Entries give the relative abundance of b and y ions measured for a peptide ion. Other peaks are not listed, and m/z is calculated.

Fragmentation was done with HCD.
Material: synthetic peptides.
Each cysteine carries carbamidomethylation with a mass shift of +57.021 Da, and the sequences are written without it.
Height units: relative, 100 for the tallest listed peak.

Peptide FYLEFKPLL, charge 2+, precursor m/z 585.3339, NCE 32
132.102 9 y1
245.186 6 y2
311.139 100 b2
342.239 91 y3
424.223 11 b3
430.268 2 y7^2
470.334 36 y4
553.266 8 b4
617.402 37 y5
746.445 42 y6
859.529 71 y7
925.482 2 b7
1022.592 9 y8
1038.566 3 b8

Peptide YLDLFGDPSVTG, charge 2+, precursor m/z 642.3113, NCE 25
177.087 100 y2
276.155 4 y3
277.155 14 b2
392.182 30 b3
460.240 30 y5
505.266 10 b4
575.267 4 y6
632.289 7 y7
652.334 15 b5
709.356 3 b6
779.357 10 y8
824.383 31 b7
1008.467 22 b9
1107.536 45 b10

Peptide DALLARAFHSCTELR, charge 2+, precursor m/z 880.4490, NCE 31
175.119 18 y1
187.071 2 b2
288.203 32 y2
300.155 10 b3
413.239 3 b4
484.277 2 b5
518.293 2 y4
621.806 1 b11^2
638.814 2 y10^2
640.378 6 b6
672.330 2 b12^2
674.333 2 y11^2
678.324 1 y5
711.415 2 b7
730.875 2 y12^2
736.851 10 b13^2
765.356 5 y6
787.417 2 y13^2
793.393 6 b14^2
822.936 100 y14^2
902.415 6 y7
995.542 6 b9
1049.483 6 y8
1082.574 2 b10
1120.520 11 y9
1242.605 1 b11
1472.695 17 b13
1585.779 6 b14

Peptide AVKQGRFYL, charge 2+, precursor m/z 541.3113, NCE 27
171.113 7 b2
299.208 5 b3
427.266 12 b4
456.259 100 y7^2
505.793 11 y8^2
598.335 6 y4
655.356 58 y5
783.415 90 y6
911.510 41 y7

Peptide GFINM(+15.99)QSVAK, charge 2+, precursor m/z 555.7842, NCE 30
147.113 17 y1
205.097 45 b2
218.150 27 y2
317.218 8 y3
318.181 9 b3
340.176 2 y6^2
397.197 16 y7^2
404.250 17 y4
432.224 2 b4
453.739 31 y8^2
527.273 4 y9^2
532.309 17 y5
579.260 3 b5
679.344 27 y6
793.387 100 y7
906.471 31 y8

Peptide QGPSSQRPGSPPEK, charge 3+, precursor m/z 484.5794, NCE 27
147.113 17 y1
186.087 9 b2
235.634 1 y4^2
276.155 2 y2
279.150 1 y5^2
283.140 1 b3
356.187 7 y7^2
373.208 5 y3
434.238 19 y8^2
470.261 20 y4
491.739 1 b10^2
498.267 49 y9^2
541.783 100 y10^2
557.293 3 y5
585.299 72 y11^2
614.314 5 y6
633.826 94 y12^2
653.313 9 b13^2
662.336 40 y13^2
711.367 29 y7

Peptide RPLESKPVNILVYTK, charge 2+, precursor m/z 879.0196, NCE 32
147.113 31 y1
248.160 69 y2
254.161 7 b2
367.245 7 b3
411.224 100 y3
454.272 10 b8^2
496.288 19 b4
510.292 44 y4
511.293 20 b9^2
567.835 75 b10^2
583.320 9 b5
623.376 31 y5
624.377 70 b11^2
673.911 61 b12^2
711.415 44 b6
736.460 7 y6
755.443 16 b13^2
805.967 18 b14^2
850.503 9 y7
907.536 24 b8
1021.579 28 b9
1046.625 14 y9
1134.663 19 b10
1247.747 49 b11
1346.815 78 b12
1509.879 23 b13
1600.931 7 y14

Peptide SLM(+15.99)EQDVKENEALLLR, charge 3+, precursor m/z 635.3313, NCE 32
175.119 39 y1
201.123 58 b2
257.689 3 y4^2
288.203 26 y2
348.159 24 b3
401.287 55 y3
477.201 10 b4
514.371 64 y4
543.319 58 y9^2
585.408 88 y5
592.854 42 y10^2
605.260 3 b5
650.367 32 y11^2
660.293 2 b11^2
720.287 3 b6
778.918 70 y13^2
819.355 4 b7
828.494 59 y7
852.435 100 y14^2
957.536 76 y8
1076.493 2 b9
1085.631 45 y9
1190.536 2 b10
1299.727 15 y11
1427.785 2 y12

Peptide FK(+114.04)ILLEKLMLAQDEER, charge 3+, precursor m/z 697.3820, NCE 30
175.119 15 y1
304.162 15 y2
390.214 40 b2
433.204 12 y3
503.298 31 b3
548.231 25 y4
550.347 21 b8^2
615.868 16 b9^2
616.382 28 b4
616.819 23 y10^2
672.410 11 b10^2
676.290 41 y5
681.340 13 y11^2
729.466 18 b5
737.882 17 y12^2
747.327 100 y6
794.424 42 y13^2
850.966 76 y14^2
858.508 23 b6
860.411 72 y7
972.035 13 y15^2
986.603 8 b7
991.451 63 y8
1104.535 28 y9

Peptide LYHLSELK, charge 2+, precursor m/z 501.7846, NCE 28
147.113 33 y1
260.197 32 y2
277.155 8 b2
363.711 100 y6^2
372.190 5 b6^2
414.214 29 b3
445.243 34 y7^2
476.271 22 y4
527.298 9 b4
589.356 33 y5
614.330 7 b5
726.414 65 y6
743.372 21 b6
856.456 8 b7
889.478 16 y7

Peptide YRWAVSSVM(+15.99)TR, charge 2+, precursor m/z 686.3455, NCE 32
175.119 100 y1
276.167 20 y2
320.172 100 b2
676.357 40 b5
696.334 40 y6
795.403 20 y7
850.421 40 b7
866.440 40 y8
949.489 80 b8
1052.519 80 y9